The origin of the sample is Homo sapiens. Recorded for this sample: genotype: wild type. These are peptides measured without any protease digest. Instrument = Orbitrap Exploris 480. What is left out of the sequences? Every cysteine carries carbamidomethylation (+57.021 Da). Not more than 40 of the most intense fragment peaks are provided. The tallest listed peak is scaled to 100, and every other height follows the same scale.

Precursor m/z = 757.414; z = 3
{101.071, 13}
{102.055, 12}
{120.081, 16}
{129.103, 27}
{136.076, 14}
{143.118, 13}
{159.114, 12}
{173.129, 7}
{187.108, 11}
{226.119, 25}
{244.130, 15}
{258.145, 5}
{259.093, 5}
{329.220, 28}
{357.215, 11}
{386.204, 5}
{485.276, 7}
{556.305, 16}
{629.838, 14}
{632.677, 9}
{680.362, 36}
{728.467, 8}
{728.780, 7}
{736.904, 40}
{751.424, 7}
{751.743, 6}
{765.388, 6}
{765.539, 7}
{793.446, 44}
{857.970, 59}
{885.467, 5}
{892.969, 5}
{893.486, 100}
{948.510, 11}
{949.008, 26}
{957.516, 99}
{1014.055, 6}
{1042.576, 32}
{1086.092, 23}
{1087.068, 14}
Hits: {"VSGIQAELLTFPNSSPGLRRQ": "very high, 99%"}
Modifications: none
Elemental formula: C99H164N30O31
Calculated monoisotopic mass: 2269.2179 Da
Matched intensity: 83%
Bond coverage: 10 of 20
Source protein: Cadherin-1 (CDH1, P12830)
Location: 132-152
Organism: Homo sapiens
Order taken from the database: F11-Q21
Matched peaks: 629.838 y11^2; 680.362 y12^2; 736.904 y13^2; 793.446 y14^2; 857.970 y15^2; 893.486 y16^2; 957.516 y17^2; 1014.055 y18^2; 1042.576 y19^2; 1086.092 y20^2; 187.108 b2; 244.130 b3; 357.215 b4; 485.276 b5; 556.305 b6; 948.510 y17-H2O^2; 949.008 y17-NH3^2; 226.119 b3-H2O; 159.114 a2; 329.220 a4; 751.743 parent-NH3^3; 258.145 internal SGI; 386.204 internal SGIQ; 101.071 imm(Q); 102.055 imm(E); 120.081 imm(F)